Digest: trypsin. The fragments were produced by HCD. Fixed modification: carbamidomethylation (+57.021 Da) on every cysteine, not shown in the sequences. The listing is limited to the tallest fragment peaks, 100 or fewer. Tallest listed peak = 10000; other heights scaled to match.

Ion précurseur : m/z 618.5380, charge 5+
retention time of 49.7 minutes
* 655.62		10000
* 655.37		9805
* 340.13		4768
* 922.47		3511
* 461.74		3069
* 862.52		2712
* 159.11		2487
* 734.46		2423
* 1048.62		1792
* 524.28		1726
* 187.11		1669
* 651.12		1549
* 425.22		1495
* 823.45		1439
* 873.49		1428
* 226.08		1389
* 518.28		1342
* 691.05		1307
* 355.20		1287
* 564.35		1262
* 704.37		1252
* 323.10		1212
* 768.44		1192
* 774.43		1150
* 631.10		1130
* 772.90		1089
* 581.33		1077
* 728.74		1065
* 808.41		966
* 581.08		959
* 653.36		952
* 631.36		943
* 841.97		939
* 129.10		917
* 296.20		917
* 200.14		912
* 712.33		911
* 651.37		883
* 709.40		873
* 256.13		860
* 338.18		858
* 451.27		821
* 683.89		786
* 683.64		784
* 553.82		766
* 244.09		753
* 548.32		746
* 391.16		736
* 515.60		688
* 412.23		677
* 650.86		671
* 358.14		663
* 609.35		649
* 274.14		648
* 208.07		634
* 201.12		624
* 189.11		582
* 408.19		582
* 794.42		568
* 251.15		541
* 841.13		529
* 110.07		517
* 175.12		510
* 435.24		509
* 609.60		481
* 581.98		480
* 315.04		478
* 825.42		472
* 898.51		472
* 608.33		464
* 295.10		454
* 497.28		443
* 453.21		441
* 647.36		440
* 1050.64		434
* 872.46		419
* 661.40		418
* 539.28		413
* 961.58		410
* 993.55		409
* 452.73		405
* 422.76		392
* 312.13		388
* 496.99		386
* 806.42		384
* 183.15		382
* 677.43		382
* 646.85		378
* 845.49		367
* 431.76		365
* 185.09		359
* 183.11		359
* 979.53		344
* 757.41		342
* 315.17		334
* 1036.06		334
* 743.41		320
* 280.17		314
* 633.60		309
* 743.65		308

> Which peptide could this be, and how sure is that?
ENNLPSLHLITIKAHDADLGINGKVSYR
Match confidence: near certain

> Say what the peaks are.
340.13 [b3-H2O]; 524.28 [y4]; 425.22 [y3]; 823.45 [y7]; 873.49 [y24+++]; 226.08 [b2-H2O]; 691.05 [y19+++]; 355.20 [y6++]; 704.37 [y13++]; 774.43 [y21+++]; 772.90 [y14++]; 728.74 [y20+++]; 808.41 [y15++]; 653.36 [y18+++]; 709.40 [y6]; 338.18 [y2]; 451.27 [SLHL internal]; 553.82 [y10++]; 244.09 [b2]; 548.32 [PSLHL internal]; 515.60 [y14+++]; 412.23 [y7++]; 358.14 [b3]; 408.19 [y3-NH3]; 841.13 [y23+++]; 110.07 [Imm-H]; 175.12 [y1]; 435.24 [PSLH internal]; 581.98 [y16+++]; 608.33 [b11-NH3++]; 497.28 [y9++]; 453.21 [b4-H2O]; 647.36 [y12++ iso1]; 872.46 [y16++]; 661.40 [PSLHLI internal]; 539.28 [y15+++]; 993.55 [y9]; 806.42 [y7-NH3]; 646.85 [y12++]; 979.53 [y18++]; 1036.06 [y19++]

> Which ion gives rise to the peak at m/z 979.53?
At m/z 979.53: y18++, corresponding to the last 18 residues (TIKAHDADLGINGKVSYR), charge 2+.